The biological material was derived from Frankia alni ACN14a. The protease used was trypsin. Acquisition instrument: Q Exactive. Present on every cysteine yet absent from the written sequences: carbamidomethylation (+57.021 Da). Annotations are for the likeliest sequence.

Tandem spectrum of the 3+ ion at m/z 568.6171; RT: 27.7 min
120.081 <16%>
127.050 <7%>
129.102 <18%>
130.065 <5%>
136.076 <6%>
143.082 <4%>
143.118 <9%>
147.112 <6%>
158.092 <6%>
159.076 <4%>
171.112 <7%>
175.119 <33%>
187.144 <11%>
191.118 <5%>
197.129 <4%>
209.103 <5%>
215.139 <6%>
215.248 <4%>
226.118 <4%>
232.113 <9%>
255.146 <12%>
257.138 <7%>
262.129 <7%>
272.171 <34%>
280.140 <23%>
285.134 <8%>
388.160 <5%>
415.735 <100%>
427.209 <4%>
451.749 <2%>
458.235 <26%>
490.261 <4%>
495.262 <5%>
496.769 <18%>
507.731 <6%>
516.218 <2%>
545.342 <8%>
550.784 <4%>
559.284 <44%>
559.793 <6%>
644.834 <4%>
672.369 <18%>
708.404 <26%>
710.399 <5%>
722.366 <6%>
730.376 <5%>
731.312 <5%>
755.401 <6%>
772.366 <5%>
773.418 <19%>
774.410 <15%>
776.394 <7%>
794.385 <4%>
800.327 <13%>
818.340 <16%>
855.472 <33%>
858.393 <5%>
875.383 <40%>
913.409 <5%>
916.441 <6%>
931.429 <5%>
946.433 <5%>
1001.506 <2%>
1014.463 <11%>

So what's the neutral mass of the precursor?
1702.829 Da [(m/z − 1.00728) × 3].

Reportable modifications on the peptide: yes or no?
None.

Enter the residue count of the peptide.
Residues: 17.

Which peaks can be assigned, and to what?
175.119 is y(1) +R, 272.171 is y(2) +P, 458.235 is y(4) +GE, 559.284 is y(5) +T, 280.140 is y(5)++, 672.369 is y(6) +L, 773.418 is y(7) +T, 388.160 is b(3) +SYH, 516.218 is b(5) +GA, 731.312 is b(8) +TGG, 818.340 is b(9) +S, 931.429 is b(10) +I, 158.092 is y(1)-NH3, 255.146 is y(2)-NH3, 755.401 is y(7)-H2O, 800.327 is b(9)-H2O, 913.409 is b(10)-H2O, 1014.463 is b(11)-H2O, 507.731 is b(11)-H2O++, 136.076 is imm(Y)

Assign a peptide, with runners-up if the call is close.
SYHGATGGSITLTGEPR 99%

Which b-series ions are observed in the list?
b3, b5, b8, b9 and b10.

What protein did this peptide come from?
Aminotransferase (FRAAL1423, Q0RQU2), residues 156 to 172.